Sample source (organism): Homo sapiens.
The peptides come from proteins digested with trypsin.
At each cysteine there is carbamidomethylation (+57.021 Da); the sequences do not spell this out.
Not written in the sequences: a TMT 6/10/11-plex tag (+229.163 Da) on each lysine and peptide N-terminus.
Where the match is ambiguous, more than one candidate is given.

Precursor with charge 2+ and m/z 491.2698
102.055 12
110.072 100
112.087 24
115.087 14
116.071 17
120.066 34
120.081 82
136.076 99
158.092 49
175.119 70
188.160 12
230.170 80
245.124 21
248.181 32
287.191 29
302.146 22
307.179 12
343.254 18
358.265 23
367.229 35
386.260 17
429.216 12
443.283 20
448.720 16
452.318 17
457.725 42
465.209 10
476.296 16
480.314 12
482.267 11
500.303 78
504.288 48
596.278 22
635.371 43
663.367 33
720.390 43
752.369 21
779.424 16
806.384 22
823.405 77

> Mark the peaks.
112.087 -> imm. R-NH3; 136.076 -> imm. Y; 158.092 -> y(1)-NH3+; 175.119 -> y(1)+; 230.170 -> whole tag; 245.124 -> y(2)-NH3+; 287.191 -> b(1)+; 302.146 -> y(3)-NH3+; 358.265 -> a(2)+; 386.260 -> b(2)+; 443.283 -> b(3)+; 465.209 -> y(4)-NH3+; 482.267 -> precursor-H2O++; 500.303 -> b(4)+; 596.278 -> y(6)+; 635.371 -> a(5)+; 663.367 -> b(5)+; 720.390 -> b(6)+

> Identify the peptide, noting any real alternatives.
1. GVGGYGSR (high, 99%)

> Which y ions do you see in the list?
y1 and y6.